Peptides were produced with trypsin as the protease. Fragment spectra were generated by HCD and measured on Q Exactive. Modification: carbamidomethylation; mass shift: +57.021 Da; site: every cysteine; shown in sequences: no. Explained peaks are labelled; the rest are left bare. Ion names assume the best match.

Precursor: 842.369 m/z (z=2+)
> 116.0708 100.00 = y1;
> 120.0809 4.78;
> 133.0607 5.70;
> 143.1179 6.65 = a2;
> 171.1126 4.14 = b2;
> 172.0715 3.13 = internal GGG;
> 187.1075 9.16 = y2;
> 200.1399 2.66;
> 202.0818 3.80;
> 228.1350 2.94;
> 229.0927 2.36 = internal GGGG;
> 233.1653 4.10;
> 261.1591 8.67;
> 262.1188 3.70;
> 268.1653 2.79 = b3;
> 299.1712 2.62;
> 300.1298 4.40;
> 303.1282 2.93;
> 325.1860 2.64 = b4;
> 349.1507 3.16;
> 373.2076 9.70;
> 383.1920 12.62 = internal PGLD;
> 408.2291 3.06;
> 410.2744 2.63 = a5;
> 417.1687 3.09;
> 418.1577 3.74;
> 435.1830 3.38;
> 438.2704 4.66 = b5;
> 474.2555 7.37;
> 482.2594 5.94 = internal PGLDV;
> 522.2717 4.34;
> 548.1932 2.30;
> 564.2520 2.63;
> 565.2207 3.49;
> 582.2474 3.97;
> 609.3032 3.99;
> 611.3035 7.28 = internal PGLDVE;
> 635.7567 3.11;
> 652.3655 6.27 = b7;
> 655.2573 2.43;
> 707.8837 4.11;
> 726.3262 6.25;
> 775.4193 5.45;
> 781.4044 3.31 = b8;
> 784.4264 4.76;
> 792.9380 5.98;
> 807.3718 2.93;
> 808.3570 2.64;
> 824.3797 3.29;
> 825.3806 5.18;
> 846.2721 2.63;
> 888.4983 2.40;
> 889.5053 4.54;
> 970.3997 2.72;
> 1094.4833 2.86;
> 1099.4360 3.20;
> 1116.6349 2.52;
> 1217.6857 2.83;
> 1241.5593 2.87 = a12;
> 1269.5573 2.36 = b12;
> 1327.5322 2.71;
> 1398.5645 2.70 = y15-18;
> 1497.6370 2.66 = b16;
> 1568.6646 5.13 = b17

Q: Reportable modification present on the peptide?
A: Modifications to report: none.

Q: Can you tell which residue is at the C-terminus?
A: P, that is, proline.

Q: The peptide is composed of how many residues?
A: Peptide length = 18 residues.

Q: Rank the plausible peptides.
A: GIPGLDVEDDEEGGGGAP (99%)

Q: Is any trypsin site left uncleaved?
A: No missed sites.

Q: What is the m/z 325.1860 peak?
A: At m/z 325.1860: b4, corresponding to the first 4 residues (GIPG), charge 1+.